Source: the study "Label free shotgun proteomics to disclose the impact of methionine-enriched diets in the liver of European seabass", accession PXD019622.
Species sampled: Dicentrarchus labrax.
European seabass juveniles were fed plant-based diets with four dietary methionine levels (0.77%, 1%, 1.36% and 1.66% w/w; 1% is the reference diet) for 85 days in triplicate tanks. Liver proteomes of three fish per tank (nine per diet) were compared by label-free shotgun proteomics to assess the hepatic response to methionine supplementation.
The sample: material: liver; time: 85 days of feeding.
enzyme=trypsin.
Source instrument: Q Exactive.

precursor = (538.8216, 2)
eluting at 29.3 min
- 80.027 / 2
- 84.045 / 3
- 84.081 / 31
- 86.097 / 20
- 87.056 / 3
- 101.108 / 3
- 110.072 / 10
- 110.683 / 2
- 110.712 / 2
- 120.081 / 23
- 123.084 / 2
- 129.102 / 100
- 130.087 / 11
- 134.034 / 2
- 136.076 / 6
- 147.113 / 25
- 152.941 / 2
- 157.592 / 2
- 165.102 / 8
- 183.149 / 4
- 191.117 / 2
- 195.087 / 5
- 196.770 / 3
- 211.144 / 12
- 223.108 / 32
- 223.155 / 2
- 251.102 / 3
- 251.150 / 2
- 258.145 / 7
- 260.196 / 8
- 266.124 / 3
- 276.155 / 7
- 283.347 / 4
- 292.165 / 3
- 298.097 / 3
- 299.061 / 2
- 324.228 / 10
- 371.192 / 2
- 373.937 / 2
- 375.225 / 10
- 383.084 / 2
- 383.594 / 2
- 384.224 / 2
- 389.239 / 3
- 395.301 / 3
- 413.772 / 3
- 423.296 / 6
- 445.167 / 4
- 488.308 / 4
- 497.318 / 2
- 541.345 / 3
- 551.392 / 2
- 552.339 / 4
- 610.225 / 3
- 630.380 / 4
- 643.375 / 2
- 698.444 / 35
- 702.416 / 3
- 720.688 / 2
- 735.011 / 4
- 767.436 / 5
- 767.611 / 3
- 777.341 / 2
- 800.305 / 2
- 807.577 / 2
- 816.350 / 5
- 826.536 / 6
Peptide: SYKPLIVEK, firm
Mods: none | Molecular formula: C51H85N11O14 | Share of listed intensity explained: 66% | Cleavages seen: 6 of 8 | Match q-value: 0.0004 | Protein match: Tumor necrosis factor ligand superfamily member 10 (A0A8C4H9Z6) | Species: Dicentrarchus labrax | Precursor neutral mass: 1075.629 Da | Stretches of unproven order: S1-Y2, P4-L5
Peak identities: 129.10 y1-18, 698.44 y6, 223.11 a2, 84.08 K-17 immonium, 147.11 y1, 86.10 L/I immonium, 130.09 y1-17, 324.23 int(PLI), 375.23 y3, 276.16 y2, 258.15 y2-18, 136.08 Y immonium, 423.30 int(PLIV), 826.54 y7, 488.31 y4, 552.34 int(PLIVE), 251.10 b2, 413.77 y7^2, 101.11 K immonium, 702.42 b6, 84.05 E-18 immonium
Probable second peptide in the scan: FC(cam)HIQELK (2+), giving 260.20 y2, 389.24 y3, 445.17 b3, 630.38 y5, 767.44 y6